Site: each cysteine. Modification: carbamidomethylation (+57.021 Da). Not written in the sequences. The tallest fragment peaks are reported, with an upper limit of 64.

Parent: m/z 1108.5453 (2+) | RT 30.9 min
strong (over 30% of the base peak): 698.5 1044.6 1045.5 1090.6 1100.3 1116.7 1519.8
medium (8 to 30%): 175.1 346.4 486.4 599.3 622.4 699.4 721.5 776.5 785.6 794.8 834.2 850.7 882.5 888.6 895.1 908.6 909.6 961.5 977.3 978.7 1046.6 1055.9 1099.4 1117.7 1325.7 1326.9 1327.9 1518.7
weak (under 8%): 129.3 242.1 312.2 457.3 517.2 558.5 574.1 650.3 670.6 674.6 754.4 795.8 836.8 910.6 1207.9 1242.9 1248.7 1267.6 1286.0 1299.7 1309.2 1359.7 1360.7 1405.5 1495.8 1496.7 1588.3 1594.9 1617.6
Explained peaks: 175.1 (y_1 +R) | 622.4 (y_5) | 721.5 (y_6 +V) | 1518.7 (y_13) | 1044.6 (y_18++) | 242.1 (b_2 +KL) | 486.4 (b_4 +ED) | 599.3 (b_5 +I) | 698.5 (b_6 +V) | 882.5 (b_8 +PS) | 1495.8 (b_13) | 1594.9 (b_14 +V) | 670.6 (a_6) | 1099.4 (prec-H2O++) | 699.4 (b_6 iso1) | 1496.7 (b_13 iso1) | 1519.8 (y_13 iso1)
Assignment: KLEDIVPSSHNCDVPHVNR (prob. 99%)
Mods: only the fixed ones
Chemical formula: C93H150N30O31S
Observed mass: 2215.076 Da
Order not fixed by the main ion series: E3-D4, P7-S8, S9-D13, P15-N18

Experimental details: Species sampled: Arabidopsis thaliana. Digest: trypsin. Tandem mass spectra were obtained on Orbitrap Fusion. MS2 resolution: low (0.5 m/z tolerance).